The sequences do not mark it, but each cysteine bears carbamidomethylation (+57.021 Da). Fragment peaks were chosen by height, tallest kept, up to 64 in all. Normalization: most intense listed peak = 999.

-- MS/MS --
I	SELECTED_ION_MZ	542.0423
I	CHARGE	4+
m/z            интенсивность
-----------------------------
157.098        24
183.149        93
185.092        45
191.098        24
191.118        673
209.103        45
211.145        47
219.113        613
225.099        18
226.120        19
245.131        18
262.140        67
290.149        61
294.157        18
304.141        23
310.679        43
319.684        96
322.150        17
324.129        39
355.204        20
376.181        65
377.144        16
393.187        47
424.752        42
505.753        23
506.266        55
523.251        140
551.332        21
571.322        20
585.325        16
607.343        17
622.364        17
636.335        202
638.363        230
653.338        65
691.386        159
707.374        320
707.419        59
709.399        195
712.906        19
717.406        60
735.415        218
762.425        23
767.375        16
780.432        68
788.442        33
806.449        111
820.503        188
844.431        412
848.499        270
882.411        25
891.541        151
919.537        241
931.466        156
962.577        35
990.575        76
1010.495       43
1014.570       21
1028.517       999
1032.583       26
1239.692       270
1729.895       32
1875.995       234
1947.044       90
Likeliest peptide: FAAPSRPLSPLPSHALFNDK
Probability: 99%
Modified residues: none; Bond coverage: 10 of 19; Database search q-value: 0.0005; From protein: ATP citrate synthase (BJF96_g365, A0A2J8D2Y1); Organism: Verticillium dahliae; Precursor neutral mass: 2164.140 Da; Order not fixed by the main ion series: F1-A2, P4-L11, D19-K20
Annotated peaks: y(9) at 1028.517, a(2) at 191.118, b(2) at 219.113, y(7) at 844.431, y(6) at 707.374, y(17) at 1875.995, int(PSRPLS) at 638.363, y(5) at 636.335, y(8) at 931.466, y(4) at 523.251, int(PL-CO) at 183.149, y(18) at 1947.044, y(2) at 262.140, int(PSHALF) at 653.338, y(3) at 376.181, b(3) at 290.149, int(PSHA) at 393.187, int(PL) at 211.145, int(PS) at 185.092, int(HA) at 209.103, y(9)-H2O at 1010.495, int(PS-CO) at 157.098, y(9)-H2O^2 at 505.753, int(PSH-H2O) at 304.141, int(PSRPL) at 551.332, int(SH) at 225.099, int(PSH) at 322.150, int(FND) at 377.144

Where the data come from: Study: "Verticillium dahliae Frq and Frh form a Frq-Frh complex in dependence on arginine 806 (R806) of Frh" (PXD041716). The sample analysed here came from Verticillium dahliae JR2. Mycelia grown 2 days in simulated xylem medium in light; GFP-trap pull-down; chloroform-methanol extraction; trypsin digestion with RapiGest; StageTip cleanup; LC-MS/MS on Q Exactive HF (HCD); MaxQuant/Perseus label-free analysis. Proteolysis: trypsin. Analysis was carried out on Q Exactive HF. Fragment m/z values are singly charged equivalents where a charge could be assigned, and as recorded otherwise.